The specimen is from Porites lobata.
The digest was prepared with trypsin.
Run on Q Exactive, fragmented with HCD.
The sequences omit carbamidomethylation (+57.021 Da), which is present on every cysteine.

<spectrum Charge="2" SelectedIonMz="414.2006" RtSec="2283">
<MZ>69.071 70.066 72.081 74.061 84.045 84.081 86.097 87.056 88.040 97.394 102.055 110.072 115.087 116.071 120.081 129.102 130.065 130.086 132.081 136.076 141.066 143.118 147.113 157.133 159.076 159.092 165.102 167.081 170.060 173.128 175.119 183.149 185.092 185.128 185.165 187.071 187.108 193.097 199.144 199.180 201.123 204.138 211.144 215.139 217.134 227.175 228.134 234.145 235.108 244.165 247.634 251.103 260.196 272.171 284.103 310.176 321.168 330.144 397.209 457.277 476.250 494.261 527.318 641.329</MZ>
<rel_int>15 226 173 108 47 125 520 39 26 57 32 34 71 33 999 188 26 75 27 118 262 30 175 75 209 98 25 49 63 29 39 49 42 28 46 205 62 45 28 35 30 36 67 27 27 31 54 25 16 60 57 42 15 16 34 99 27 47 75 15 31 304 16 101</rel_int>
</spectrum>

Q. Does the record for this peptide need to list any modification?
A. No modification to report.

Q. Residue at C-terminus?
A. Lysine (K)

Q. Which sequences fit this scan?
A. ADFPSYK
Reliability: 98%

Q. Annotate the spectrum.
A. 120.081 = imm(F), 494.261 = y4, 70.066 = imm(P), 159.076 = a2, 187.071 = b2, 129.102 = y1-H2O, 147.113 = y1, 84.081 = imm(K-NH3), 136.076 = imm(Y), 641.329 = y5, 310.176 = y2, 397.209 = y3, 130.086 = y1-NH3, 247.634 = y4^2, 167.081 = int. PS-H2O, 251.103 = int. SY, 185.092 = int. PS, 476.250 = y4-H2O, 321.168 = y5^2, 88.040 = imm(D)

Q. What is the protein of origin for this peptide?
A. Peptidase C1A papain C-terminal domain-containing protein (PLOB_00009444, A0ABN8QQJ6), residues 261 to 267.

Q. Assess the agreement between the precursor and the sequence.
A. Calculated m/z 414.2003 implies an error of +0.6 ppm.

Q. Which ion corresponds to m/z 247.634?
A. Peak at m/z 247.634, assigned y4^2: the last 4 residues (PSYK), charge 2+.

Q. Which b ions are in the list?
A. b2.